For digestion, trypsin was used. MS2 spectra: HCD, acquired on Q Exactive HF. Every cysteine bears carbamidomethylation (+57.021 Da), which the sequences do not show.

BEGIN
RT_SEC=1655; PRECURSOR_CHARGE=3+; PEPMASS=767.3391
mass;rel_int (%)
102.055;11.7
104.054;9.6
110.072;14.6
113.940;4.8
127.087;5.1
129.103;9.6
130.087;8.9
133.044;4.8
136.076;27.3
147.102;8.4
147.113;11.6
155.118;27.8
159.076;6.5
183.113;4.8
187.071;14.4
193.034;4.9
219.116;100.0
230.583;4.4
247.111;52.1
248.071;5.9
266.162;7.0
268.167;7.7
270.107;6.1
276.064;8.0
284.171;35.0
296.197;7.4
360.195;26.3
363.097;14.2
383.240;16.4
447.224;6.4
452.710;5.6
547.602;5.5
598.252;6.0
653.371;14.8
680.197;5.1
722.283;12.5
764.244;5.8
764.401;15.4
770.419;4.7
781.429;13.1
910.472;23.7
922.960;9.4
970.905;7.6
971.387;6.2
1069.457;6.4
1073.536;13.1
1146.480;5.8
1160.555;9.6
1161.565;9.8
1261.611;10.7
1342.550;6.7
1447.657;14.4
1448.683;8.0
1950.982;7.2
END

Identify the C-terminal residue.
K = lysine.

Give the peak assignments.
102.055	Imm-E
104.054	Imm-M
110.072	Imm-H
129.103	y1-H2O+
130.087	y1-NH3+
133.044	Imm-C(cam)
136.076	Imm-Y
147.113	y1+
159.076	internal GE-CO
183.113	b2-CH4SO+
187.071	internal GE
219.116	a2+
247.111	b2+
248.071	internal SC
266.162	y2-H2O+
276.064	internal CD
284.171	y2+
296.197	b3-CH4SO+
360.195	b3+
363.097	internal SCD
383.240	y3+
447.224	b4+
653.371	y6+
722.283	b6+
764.401	y7-NH3+
781.429	y7+
910.472	y8+
970.905	y17++
1073.536	y9+
1160.555	y10+
1161.565	y10+ M+1
1261.611	y11+

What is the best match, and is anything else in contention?
M[+15.9949]VISCDMGETSYEQGNVVHK, 99%